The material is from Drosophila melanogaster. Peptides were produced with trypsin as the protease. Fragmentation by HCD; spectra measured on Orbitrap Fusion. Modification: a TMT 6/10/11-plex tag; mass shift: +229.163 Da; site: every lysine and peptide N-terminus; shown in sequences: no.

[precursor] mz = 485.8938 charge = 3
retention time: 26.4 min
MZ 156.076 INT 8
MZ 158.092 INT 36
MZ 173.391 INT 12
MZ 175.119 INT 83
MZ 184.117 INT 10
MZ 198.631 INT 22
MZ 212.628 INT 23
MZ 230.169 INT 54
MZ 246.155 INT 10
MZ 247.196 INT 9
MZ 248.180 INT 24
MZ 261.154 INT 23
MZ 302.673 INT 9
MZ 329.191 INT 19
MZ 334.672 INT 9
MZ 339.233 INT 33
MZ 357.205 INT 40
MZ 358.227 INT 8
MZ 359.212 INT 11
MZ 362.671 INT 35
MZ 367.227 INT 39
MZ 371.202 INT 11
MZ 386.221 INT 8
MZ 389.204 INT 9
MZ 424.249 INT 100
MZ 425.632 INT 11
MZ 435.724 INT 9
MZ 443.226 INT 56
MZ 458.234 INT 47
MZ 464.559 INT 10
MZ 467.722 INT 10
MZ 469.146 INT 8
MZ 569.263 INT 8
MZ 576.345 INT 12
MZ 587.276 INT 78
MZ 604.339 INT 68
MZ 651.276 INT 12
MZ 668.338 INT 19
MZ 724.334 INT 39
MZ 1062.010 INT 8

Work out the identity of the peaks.
  158.092 y1-17
  175.119 y1
  184.117 b1(2+)
  212.628 b2(2+)
  230.169 intact tag
  246.155 y2
  261.154 b3(2+)
  329.191 y3-64
  334.672 b4(2+)
  339.233 a1
  367.227 b1
  424.249 b2
  458.234 y4-64
  464.559 prec-64(3+)
  467.722 b6(2+)
  587.276 y5-64
  604.339 b4-64
  651.276 y5
  668.338 b4
  724.334 y6-64

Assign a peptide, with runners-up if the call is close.
- HGPM(+15.99)HEEM(+15.99)AR | firm, 99%

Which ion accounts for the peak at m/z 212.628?
The signal at m/z 212.628 is annotated b2(2+): the first 2 residues (HG), charge 2+.

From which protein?
GPI ethanolamine phosphate transferase 3, catalytic subunit (PIG-O, Q7YU86), residues 245 to 254.

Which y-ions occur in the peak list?
y1, y2 and y5.

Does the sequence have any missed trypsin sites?
Zero missed sites.